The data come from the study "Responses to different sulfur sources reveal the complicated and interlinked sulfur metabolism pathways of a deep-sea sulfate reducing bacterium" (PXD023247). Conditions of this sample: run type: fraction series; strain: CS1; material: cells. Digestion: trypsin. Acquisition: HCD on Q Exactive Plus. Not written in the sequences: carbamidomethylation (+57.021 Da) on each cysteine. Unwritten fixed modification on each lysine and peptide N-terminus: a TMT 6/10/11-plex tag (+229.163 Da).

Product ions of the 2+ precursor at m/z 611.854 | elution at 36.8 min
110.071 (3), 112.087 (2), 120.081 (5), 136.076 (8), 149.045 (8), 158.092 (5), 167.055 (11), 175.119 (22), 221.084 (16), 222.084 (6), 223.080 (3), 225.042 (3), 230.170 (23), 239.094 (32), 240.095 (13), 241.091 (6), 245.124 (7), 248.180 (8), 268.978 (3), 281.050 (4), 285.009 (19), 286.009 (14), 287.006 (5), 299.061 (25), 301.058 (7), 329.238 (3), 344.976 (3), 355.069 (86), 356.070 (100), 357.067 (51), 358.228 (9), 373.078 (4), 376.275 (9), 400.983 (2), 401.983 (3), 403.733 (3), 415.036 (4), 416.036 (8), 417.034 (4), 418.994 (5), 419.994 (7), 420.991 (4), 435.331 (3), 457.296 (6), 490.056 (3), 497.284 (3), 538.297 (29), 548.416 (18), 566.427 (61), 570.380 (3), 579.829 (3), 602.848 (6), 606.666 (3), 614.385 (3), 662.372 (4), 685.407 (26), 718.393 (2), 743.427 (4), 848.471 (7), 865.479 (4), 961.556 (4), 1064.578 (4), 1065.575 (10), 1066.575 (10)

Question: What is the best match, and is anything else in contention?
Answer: QVLDYLSR
How sure: near certain
Alternative assignments: none in contention

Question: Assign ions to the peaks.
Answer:
mz,ion
175.119,y1
538.297,y4
865.479,y7
358.228,b1
457.296,b2
570.380,b3
685.407,b4
848.471,b5
961.556,b6
158.092,y1-NH3
245.124,y2-NH3
602.848,prec-H2O 2+
112.087,imm R-NH3
136.076,imm Y
230.170,intact tag

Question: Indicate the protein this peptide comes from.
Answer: Molybdate ABC transporter substrate-binding protein (modA, A0A6P1ZHP4), residues 175 to 182.

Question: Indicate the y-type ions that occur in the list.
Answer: y1, y4 and y7.